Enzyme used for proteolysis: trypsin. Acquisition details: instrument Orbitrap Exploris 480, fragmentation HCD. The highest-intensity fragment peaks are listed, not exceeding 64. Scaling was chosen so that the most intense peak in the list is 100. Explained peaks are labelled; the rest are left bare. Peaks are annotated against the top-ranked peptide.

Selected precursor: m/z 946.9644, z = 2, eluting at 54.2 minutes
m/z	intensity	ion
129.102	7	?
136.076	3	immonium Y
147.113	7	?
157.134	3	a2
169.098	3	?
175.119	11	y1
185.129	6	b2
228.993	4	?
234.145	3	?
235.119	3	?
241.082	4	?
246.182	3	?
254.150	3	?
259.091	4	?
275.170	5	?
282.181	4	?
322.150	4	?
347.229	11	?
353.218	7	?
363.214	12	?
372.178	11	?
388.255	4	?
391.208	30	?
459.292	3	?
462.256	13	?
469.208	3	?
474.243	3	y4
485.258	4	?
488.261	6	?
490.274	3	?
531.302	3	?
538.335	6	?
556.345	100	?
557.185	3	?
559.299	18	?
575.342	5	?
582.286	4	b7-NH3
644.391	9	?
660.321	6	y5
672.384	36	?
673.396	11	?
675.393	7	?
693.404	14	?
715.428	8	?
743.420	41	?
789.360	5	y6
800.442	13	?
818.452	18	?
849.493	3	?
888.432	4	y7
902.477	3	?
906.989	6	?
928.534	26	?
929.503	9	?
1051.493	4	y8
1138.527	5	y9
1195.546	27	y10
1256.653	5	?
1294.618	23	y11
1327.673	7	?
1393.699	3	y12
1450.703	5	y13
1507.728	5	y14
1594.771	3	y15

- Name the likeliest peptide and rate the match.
  LANSGGVVGSYVEWANNR (0.99)

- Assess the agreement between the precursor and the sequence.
  Error in ppm: -1.8 (calculated m/z 946.9661).

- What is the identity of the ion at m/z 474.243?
  The identity of the m/z 474.243 peak is y4: the last 4 residues (ANNR), charge 1+.